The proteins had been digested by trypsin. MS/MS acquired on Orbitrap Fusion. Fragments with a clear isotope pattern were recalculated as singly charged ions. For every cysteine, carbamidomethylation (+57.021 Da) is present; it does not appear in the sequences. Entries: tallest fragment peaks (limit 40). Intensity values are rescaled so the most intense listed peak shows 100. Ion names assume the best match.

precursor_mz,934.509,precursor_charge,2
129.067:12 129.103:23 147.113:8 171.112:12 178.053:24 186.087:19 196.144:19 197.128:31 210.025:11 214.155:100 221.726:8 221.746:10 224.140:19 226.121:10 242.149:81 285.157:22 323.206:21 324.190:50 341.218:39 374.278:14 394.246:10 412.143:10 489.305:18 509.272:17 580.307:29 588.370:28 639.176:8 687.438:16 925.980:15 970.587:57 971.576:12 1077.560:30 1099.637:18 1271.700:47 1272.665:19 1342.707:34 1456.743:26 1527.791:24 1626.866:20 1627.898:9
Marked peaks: 129.067 (internal AG), 129.103 (y1-H2O), 147.113 (y1), 171.112 (internal VA), 186.087 (internal AN), 214.155 (a2), 224.140 (b2-H2O), 242.149 (b2), 285.157 (internal VAN), 323.206 (b3-H2O), 324.190 (b3-NH3), 341.218 (b3), 374.278 (y3), 394.246 (b4-H2O), 489.305 (y4), 509.272 (b5-NH3), 580.307 (b6-NH3), 588.370 (y5), 687.438 (y6), 925.980 (parent-NH3²⁺), 970.587 (y9), 1099.637 (y10), 1271.700 (y12), 1342.707 (y13), 1456.743 (y14), 1527.791 (y15), 1626.866 (y16)
Leading candidate: QIVANAGDEPSVVVDKVK
Assignment confidence: 99%
Elemental formula: C81H138N22O28
Intensity explained: 80%
Stretches of unproven order: Q1-I2, G7-D8, P10-V12, K16-V17